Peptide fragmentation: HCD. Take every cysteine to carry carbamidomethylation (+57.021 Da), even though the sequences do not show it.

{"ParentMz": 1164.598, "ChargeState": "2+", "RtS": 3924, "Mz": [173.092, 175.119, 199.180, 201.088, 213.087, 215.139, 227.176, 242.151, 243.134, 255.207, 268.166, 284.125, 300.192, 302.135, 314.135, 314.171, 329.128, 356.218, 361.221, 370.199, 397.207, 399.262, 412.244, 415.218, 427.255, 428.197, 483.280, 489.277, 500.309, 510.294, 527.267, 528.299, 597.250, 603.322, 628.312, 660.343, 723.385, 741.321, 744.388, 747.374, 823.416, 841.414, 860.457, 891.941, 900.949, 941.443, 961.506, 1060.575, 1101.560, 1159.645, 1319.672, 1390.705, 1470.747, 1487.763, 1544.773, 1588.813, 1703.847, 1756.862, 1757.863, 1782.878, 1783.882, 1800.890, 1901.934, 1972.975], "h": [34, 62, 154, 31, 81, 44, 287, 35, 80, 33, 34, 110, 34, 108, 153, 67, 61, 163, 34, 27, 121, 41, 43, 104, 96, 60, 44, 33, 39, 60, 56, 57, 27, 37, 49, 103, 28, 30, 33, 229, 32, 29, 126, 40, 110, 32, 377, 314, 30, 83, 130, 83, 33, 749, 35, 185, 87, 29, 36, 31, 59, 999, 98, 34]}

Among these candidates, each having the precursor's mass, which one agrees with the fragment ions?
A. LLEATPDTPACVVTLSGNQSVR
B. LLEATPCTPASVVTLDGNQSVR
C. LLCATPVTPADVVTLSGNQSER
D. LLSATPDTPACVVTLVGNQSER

Choice A, LLEATPDTPACVVTLSGNQSVR. Per candidate, the matched b and y ions number 24 for A, 14 for B, 2 for C and 2 for D.

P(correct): 99%
Peak assignments:
173.092: int(AT)
175.119: y1
199.180: a2
201.088: int(EA)
213.087: int(PD)
215.139: int(TL)
227.176: b2
243.134: int(LE)
284.125: int(EAT-H2O)
300.192: int(VVT)
302.135: int(EAT)
314.135: int(TPD)
314.171: int(LEA)
329.128: int(PAC)
356.218: b3
361.221: y3
399.262: a4
415.218: int(LEAT)
427.255: b4
428.197: int(PACV)
489.277: y4
500.309: a5
510.294: b5-H2O
527.267: int(PACVV)
528.299: b5
603.322: y5
628.312: int(PACVVT)
660.343: y6
744.388: y14++
747.374: y7
823.416: b8-H2O
860.457: y8
891.941: y17-H2O++
900.949: y17++
961.506: y9
1060.575: y10
1159.645: y11
1319.672: y12
1390.705: y13
1470.747: y14-NH3
1487.763: y14
1588.813: y15
1703.847: y16
1782.878: y17-H2O
1783.882: y17-H2O iso1
1800.890: y17
1901.934: y18
1972.975: y19